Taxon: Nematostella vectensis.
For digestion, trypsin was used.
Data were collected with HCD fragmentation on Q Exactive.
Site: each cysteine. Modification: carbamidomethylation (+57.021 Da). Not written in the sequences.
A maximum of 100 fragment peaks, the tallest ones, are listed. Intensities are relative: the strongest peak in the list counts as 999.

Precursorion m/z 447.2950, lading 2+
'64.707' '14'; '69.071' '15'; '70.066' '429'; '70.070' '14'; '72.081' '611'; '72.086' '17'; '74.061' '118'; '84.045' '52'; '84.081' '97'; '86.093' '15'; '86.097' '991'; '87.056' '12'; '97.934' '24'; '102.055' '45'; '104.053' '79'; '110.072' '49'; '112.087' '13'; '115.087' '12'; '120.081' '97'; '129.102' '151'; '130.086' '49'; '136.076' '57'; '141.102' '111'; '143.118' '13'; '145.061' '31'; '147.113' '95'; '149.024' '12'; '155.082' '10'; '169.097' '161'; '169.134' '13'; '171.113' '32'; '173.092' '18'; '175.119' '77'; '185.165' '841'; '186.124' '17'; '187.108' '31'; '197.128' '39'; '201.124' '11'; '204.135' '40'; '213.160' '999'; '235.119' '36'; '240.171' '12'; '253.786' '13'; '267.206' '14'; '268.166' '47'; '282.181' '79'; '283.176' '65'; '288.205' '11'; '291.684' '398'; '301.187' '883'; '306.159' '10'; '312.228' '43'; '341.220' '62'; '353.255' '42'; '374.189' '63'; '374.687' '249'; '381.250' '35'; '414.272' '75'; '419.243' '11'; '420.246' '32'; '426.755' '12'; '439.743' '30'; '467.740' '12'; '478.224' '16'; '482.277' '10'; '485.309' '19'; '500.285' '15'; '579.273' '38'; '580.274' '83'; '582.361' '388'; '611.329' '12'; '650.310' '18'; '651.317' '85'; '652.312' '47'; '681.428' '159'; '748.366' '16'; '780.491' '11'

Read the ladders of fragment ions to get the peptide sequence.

The precursor's neutral mass is 892.575 Da, given m/z 447.2950 and charge 2+.

y ions, from the C-terminus, starting at water plus a proton (19.018):
y1 147.113: +128.095 = K
y2 204.135: +57.022 = G
y3 301.187: +97.052 = P
y4 414.272: +113.085 = L/I
y5 485.309: +71.037 = A
y6 582.361: +97.052 = P
y7 681.428: +99.067 = V
y8 780.491: +99.063 = V
Gap between the last y ion and the whole peptide (MH+): 113.09 = L/I

b series, N-terminal residue first, counted from a proton (1.007):
b2 213.160: +212.153 = a gap that may be L/I + V (this step gives no order)
b3 312.228: +99.068 = V

The peptide assignment is IVVPALPGK, for which the calculated mass is 892.575 Da. Note that the steps do not separate L from I.

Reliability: 0.99
Marked peaks: {"70.066": "imm P", "72.081": "imm V", "84.081": "imm K-NH3", "86.097": "imm L/I", "129.102": "y1-H2O", "130.086": "y1-NH3", "141.102": "internal-PA-CO", "147.113": "y1", "155.082": "internal-PG", "169.097": "internal-PA", "169.134": "internal-VP-CO", "185.165": "a2", "186.124": "y2-H2O", "187.108": "y2-NH3", "197.128": "internal-VP", "204.135": "y2", "213.160": "b2", "268.166": "internal-VPA", "282.181": "internal-PAL", "283.176": "y3-H2O", "291.684": "y6^2+", "301.187": "y3", "312.228": "b3", "341.220": "y7^2+", "381.250": "internal-VPAL", "414.272": "y4", "485.309": "y5", "582.361": "y6", "681.428": "y7", "780.491": "y8"}